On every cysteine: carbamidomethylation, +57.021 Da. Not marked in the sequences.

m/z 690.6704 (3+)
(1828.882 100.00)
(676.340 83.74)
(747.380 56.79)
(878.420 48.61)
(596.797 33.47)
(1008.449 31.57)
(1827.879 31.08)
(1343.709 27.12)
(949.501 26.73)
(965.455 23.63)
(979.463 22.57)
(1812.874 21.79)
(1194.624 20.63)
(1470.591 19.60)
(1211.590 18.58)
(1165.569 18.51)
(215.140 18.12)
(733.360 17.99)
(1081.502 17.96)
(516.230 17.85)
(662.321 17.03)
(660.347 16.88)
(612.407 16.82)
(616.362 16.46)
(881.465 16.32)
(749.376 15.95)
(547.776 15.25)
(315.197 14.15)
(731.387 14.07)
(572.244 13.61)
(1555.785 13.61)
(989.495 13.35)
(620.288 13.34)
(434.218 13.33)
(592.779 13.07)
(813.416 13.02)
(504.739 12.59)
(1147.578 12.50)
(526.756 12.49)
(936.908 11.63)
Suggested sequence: LESDASNKYLAM[Oxidation]AAWLDR
Probability: 75%
Could also be: LESDASNKYLAMAAW[Oxidation]LDR (confidence 15%)
Species: Flavobacterium johnsoniae
Fragment assignments (best match):
mz,ion
660.35,y5
731.39,y6
878.42,y7
813.42,y14++
1827.88,y16
516.23,b5
1008.45,b9
504.74,b9++
596.80,b11++
215.14,a2

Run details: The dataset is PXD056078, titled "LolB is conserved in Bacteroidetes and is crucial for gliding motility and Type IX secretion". Derived from Flavobacterium johnsoniae. enzyme=trypsin. Spectra from timsTOF Pro.